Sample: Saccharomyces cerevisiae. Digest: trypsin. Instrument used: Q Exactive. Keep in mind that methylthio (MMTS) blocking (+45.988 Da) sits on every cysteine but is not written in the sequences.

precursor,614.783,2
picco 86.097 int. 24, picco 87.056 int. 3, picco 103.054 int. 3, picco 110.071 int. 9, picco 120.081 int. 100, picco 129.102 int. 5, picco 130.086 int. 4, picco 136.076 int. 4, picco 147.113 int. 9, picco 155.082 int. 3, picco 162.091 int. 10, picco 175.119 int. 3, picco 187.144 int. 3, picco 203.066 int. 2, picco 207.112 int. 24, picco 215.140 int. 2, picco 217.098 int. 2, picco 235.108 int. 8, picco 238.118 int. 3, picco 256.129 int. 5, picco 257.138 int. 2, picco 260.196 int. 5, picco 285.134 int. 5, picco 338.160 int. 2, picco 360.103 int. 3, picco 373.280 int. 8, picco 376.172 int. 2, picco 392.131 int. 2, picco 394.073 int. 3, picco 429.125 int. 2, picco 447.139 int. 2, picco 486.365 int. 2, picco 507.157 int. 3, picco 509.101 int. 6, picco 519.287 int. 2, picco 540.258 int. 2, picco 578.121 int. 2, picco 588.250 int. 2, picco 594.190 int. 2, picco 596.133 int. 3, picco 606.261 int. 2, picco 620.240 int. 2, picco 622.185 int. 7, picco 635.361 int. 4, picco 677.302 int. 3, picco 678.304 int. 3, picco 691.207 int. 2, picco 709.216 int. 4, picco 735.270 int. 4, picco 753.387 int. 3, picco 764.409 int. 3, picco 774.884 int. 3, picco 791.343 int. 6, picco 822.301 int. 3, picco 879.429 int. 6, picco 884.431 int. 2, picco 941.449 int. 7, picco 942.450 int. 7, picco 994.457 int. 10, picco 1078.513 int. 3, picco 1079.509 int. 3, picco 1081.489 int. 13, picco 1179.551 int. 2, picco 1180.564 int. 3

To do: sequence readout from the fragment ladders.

A neutral mass of 1227.551 Da follows from the precursor at m/z 614.783 with charge 2+.

Here is the y series, read from the C-terminus and starting from water plus a proton (19.018):
y1 147.113: +128.095 = K
y2 260.196: +113.083 = L/I
y3 373.280: +113.084 = L/I
y4 486.365: +113.085 = L/I
y5 635.361: +148.996 = C(+45.99)
y6 764.409: +129.048 = E
y7 879.429: +115.020 = D
y8 994.457: +115.028 = D
y9 1081.489: +87.032 = S
Between the last y ion and the whole peptide (MH+): 147.07 = F

Matched peptide: FSDDECILIK. Calculated mass: 1227.552 Da. The ladders do not distinguish L from I.

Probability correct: 99%
Fragment annotation: 147.113 y1; 260.196 y2; 373.280 y3; 486.365 y4; 635.361 y5; 764.409 y6; 879.429 y7; 994.457 y8; 1081.489 y9; 235.108 b2; 129.102 y1-H2O; 130.086 y1-NH3; 217.098 b2-H2O; 207.112 a2; 203.066 SD internal; 360.103 DDE internal; 376.172 CIL internal; 392.131 ECI internal; 394.073 DEC internal; 447.139 SDDE internal; 507.157 DECI internal; 509.101 DDEC internal; 86.097 Imm-L/I; 120.081 Imm-F